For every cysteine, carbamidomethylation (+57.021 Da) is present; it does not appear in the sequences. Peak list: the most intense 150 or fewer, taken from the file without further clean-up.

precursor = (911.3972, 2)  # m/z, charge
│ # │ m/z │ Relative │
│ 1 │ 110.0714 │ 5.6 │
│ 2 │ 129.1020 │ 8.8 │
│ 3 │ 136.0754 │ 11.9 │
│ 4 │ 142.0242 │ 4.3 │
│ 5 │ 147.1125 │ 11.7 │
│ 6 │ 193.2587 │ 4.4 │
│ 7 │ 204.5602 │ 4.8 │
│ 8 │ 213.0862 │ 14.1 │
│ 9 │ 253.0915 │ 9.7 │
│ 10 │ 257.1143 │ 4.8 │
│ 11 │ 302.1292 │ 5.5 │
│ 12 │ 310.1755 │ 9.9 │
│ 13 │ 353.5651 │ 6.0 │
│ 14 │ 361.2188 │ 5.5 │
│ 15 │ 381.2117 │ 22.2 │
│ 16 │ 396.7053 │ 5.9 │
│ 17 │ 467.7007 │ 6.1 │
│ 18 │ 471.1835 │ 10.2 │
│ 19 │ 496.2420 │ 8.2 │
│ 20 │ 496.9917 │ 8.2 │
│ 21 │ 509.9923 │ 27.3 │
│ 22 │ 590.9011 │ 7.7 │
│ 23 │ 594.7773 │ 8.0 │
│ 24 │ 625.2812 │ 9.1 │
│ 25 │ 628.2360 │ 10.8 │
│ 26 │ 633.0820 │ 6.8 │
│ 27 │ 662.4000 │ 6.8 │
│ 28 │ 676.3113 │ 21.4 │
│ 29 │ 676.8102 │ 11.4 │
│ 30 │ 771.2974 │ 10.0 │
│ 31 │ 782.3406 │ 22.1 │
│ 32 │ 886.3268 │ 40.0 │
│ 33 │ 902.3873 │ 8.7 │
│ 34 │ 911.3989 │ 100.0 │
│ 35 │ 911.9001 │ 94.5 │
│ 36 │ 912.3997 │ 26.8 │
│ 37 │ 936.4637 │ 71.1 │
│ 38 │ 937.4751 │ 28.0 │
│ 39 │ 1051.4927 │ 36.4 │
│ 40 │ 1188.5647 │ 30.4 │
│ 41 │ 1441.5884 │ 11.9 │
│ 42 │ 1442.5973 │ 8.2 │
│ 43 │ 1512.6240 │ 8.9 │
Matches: {"[-17.0265]-QFPDYHDPTIEDAYK": 0.99}
Molecular formula: C84H112N18O28 | Calculated monoisotopic mass: 1820.7893 Da | Error: -5.2 ppm | Explained intensity: 78% | Cleavages seen: 9 of 14 | Source protein: GTP-binding protein Rit2 (RIT2, Q99578) | Neutral mass: 1820.780 Da | Residues whose order the peaks leave open: Q1-D4, P8-I10
Interpreted peaks:
* 110.0714 = H immonium
* 129.1020 = y1-H2O
* 136.0754 = Y immonium
* 147.1125 = y1
* 213.0862 = internal-PD
* 253.0915 = internal-HD
* 310.1755 = y2
* 381.2117 = y3
* 471.1835 = b4
* 496.2420 = y4
* 594.7773 = y10++
* 625.2812 = y5
* 628.2360 = internal-PDYHD
* 676.3113 = y11++
* 676.8102 = y11++ isotope
* 886.3268 = b7
* 902.3873 = precursor-H2O++
* 911.3989 = precursor++
* 911.9001 = precursor++ isotope
* 912.3997 = precursor++ 2nd isotope
* 936.4637 = y8
* 937.4751 = y8 isotope
* 1051.4927 = y9
* 1441.5884 = b12
* 1442.5973 = b12 isotope
* 1512.6240 = b13

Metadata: Derived from Homo sapiens. The peptide ions were fragmented by HCD.